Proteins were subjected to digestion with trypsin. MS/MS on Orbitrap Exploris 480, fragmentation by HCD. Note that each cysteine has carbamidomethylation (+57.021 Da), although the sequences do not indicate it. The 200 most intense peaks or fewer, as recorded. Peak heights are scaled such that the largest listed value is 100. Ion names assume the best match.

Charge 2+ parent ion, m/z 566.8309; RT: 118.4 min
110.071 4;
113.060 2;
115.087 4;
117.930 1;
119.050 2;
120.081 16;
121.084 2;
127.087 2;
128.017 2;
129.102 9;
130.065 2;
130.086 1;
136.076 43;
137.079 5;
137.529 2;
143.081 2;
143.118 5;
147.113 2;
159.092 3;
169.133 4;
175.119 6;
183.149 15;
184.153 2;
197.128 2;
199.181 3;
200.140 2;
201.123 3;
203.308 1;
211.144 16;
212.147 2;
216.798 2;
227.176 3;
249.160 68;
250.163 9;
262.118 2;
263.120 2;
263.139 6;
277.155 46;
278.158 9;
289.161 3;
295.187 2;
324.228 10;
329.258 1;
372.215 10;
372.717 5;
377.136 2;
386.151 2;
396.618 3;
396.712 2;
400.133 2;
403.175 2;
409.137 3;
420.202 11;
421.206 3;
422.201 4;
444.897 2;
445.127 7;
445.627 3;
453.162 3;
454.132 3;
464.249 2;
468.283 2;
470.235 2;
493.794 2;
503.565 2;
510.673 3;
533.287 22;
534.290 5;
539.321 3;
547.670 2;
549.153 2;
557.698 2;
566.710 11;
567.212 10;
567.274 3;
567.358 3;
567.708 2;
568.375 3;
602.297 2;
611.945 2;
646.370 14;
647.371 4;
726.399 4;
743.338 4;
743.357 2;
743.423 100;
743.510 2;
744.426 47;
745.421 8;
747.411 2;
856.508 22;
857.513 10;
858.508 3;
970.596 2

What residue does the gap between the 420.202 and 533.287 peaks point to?
The interval measures 113.085 and matches leucine or isoleucine (L/I), residue mass 113.084.

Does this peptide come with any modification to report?
No, there is none to report.

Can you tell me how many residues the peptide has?
10 residues long.

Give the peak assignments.
immonium Y at 136.076 | immonium Y M+1 at 137.079 | y1 at 175.119 | internal LP-CO at 183.149 | internal LP-CO M+1 at 184.153 | internal LL-CO at 199.181 | internal LP at 211.144 | internal LP M+1 at 212.147 | internal LL at 227.176 | a2 at 249.160 | a2 M+1 at 250.163 | b2 at 277.155 | b2 M+1 at 278.158 | y3 at 289.161 | internal LLP at 324.228 | y7++ at 372.215 | y7++ M+1 at 372.717 | y4-NH3 at 403.175 | y4 at 420.202 | y4 M+1 at 421.206 | y5 at 533.287 | y5 M+1 at 534.290 | y6 at 646.370 | y6 M+1 at 647.371 | y7-NH3 at 726.399 | y7 at 743.423 | y7 M+1 at 744.426 | y8 at 856.508 | y8 M+1 at 857.513

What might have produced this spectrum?
YLLPLIMGGR [0.99]

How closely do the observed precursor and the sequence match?
A theoretical m/z of 566.8310 puts the error at -0.2 ppm.

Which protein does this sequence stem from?
Peroxisomal membrane protein PEX14 (PEX14, A0AAA9S740), residues 179 to 188.